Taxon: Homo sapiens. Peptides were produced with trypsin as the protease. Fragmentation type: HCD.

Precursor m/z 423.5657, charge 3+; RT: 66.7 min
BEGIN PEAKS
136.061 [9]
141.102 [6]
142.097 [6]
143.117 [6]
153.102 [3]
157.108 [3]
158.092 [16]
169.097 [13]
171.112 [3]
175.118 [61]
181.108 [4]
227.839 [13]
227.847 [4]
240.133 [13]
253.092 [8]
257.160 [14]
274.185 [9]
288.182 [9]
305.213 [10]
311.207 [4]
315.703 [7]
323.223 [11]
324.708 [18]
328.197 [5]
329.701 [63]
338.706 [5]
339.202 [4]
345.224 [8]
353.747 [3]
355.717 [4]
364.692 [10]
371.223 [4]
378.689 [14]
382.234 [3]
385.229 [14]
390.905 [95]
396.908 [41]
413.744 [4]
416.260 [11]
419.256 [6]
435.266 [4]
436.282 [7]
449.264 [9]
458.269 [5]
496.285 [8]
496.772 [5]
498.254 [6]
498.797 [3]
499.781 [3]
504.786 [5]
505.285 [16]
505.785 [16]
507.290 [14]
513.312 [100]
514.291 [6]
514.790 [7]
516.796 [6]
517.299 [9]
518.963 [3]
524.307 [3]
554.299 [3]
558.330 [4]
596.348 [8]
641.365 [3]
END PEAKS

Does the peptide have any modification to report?
Yes. Modification(s): a TMTpro tag on the N-terminus and phosphorylation on T3.

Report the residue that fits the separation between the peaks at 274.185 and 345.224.
The interval measures 71.039 and matches alanine (A), residue mass 71.037.

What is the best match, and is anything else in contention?
1) [TMTpro]-NRT[Phospho]PAAVR 0.99

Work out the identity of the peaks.
141.102 = int(PA-CO); 143.117 = int(AV-CO); 157.108 = y1-H2O; 158.092 = y1-NH3; 169.097 = int(PA); 171.112 = int(AV); 175.118 = y1; 240.133 = int(PAA); 257.160 = y5++; 274.185 = y2; 288.182 = b2++; 305.213 = tag ion; 328.197 = y3-NH3; 329.701 = b3-H3PO4++; 339.202 = int(PAAV); 345.224 = y3; 378.689 = b3++; 390.905 = prec-H3PO4+++; 413.744 = b5-H3PO4++; 416.260 = y4; 419.256 = b1; 449.264 = b6-H3PO4++; 496.285 = y5-NH3; 498.254 = b6++; 498.797 = b7-H3PO4++; 513.312 = y5; 558.330 = b2-NH3; 596.348 = y6-H3PO4

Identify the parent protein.
Acidic leucine-rich nuclear phosphoprotein 32 family member B (ANP32B, Q92688), residues 13 to 20.

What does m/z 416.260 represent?
The annotation at m/z 416.260 is y4, which stands for the last 4 residues (AAVR), charge 1+.

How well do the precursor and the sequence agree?
m/z calculated: 423.5647. Resulting error: +2.4 ppm.

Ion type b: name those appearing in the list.
b1, b2, b3 and b6.